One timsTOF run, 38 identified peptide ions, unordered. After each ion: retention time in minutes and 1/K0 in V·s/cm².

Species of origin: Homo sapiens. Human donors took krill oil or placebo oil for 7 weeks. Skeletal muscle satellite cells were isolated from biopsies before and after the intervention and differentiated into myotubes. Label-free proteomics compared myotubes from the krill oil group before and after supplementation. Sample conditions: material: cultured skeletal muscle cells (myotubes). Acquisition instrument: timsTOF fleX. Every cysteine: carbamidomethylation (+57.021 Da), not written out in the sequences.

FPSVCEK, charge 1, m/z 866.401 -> 1/K0 1.211, RT 13.7 min
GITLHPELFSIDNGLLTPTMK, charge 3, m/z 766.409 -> 1/K0 0.858, RT 49.5 min
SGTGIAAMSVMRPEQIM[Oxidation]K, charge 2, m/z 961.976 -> 1/K0 1.107, RT 26.0 min
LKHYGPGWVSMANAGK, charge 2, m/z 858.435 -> 1/K0 0.989, RT 17.6 min
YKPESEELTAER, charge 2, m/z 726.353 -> 1/K0 0.902, RT 11.5 min
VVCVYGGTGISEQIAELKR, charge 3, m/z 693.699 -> 1/K0 0.896, RT 31.2 min
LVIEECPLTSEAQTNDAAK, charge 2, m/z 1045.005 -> 1/K0 1.069, RT 27.2 min
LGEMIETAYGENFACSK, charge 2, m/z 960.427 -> 1/K0 1.025, RT 31.7 min
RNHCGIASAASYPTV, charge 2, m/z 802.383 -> 1/K0 0.944, RT 16.9 min
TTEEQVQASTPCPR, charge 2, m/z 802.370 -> 1/K0 0.920, RT 12.3 min
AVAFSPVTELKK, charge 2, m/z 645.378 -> 1/K0 0.896, RT 22.4 min
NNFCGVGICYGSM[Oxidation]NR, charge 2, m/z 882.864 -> 1/K0 0.976, RT 23.4 min
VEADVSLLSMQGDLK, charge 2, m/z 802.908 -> 1/K0 0.956, RT 36.7 min
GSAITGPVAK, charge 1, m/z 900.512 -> 1/K0 1.246, RT 11.0 min
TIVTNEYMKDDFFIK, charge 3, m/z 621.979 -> 1/K0 0.862, RT 34.5 min
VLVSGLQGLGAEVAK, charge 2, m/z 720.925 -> 1/K0 0.923, RT 33.9 min
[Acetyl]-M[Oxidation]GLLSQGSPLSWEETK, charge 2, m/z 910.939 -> 1/K0 1.023, RT 40.8 min
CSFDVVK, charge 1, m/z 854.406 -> 1/K0 1.217, RT 16.2 min
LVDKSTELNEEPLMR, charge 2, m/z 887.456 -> 1/K0 1.007, RT 21.8 min
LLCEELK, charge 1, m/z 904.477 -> 1/K0 1.267, RT 16.2 min
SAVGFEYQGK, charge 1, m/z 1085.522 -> 1/K0 1.275, RT 16.0 min
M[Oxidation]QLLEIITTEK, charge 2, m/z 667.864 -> 1/K0 0.869, RT 33.9 min
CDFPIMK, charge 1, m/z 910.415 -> 1/K0 1.246, RT 23.5 min
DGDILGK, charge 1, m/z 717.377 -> 1/K0 1.108, RT 12.8 min
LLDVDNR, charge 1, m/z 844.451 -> 1/K0 1.221, RT 14.6 min
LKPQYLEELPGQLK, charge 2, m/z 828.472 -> 1/K0 0.987, RT 29.1 min
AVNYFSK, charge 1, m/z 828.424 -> 1/K0 1.212, RT 13.2 min
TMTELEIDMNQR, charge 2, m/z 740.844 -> 1/K0 0.913, RT 27.4 min
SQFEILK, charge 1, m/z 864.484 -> 1/K0 1.235, RT 22.8 min
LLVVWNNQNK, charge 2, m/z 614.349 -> 1/K0 0.859, RT 26.8 min
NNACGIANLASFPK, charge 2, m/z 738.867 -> 1/K0 0.940, RT 30.7 min
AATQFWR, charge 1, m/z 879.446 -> 1/K0 1.246, RT 18.2 min
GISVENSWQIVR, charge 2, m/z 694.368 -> 1/K0 0.886, RT 31.8 min
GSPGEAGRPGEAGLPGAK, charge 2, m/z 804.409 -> 1/K0 0.953, RT 11.6 min
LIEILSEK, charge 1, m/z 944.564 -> 1/K0 1.267, RT 27.0 min
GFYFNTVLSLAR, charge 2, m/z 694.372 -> 1/K0 0.893, RT 47.4 min
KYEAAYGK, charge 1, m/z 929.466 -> 1/K0 1.268, RT 2.5 min
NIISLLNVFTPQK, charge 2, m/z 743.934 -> 1/K0 0.912, RT 55.3 min